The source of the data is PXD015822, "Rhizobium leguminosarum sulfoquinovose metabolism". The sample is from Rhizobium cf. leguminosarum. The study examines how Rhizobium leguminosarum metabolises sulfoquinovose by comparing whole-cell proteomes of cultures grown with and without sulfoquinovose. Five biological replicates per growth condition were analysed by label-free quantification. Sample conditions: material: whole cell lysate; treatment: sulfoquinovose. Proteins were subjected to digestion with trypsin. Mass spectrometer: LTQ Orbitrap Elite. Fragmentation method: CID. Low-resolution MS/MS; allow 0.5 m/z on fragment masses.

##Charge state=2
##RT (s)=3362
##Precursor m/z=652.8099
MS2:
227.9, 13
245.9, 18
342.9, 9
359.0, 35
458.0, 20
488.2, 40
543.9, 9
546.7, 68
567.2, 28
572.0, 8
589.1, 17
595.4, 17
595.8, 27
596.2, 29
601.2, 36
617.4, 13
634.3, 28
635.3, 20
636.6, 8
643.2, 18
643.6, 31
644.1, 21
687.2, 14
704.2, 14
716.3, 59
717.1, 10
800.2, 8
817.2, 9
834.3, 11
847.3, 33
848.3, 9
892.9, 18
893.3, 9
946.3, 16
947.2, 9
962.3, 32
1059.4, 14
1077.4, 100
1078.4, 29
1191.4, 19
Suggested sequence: INDDMDLEIAR
Posterior probability: 99%
Modifications: none
Molecular formula: C53H89N15O21S
Theoretical neutral mass: 1303.6078 Da
Precursor mass error: -2.0 ppm
Share of listed intensity explained: 68%
Bond coverage: 9 of 10
Observed mass: 1303.605 Da
Residues the ladder does not order: A10-R11
Labelled peaks:
1077.4: y9
716.3: y6
488.2: y4
601.2: y5
359.0: y3
847.3: y7
962.3: y8
643.6: prec-H2O++
1078.4: y9 isotope
596.2: y10++
458.0: b4
1191.4: y10
245.9: y2
589.1: b5
946.3: b8
1059.4: b9 or y9-H2O
704.2: b6
687.2: b6-NH3
227.9: b2
717.1: y6 isotope
817.2: b7
342.9: b3
848.3: y7 isotope
947.2: b8 isotope
800.2: b7-NH3
572.0: b5-NH3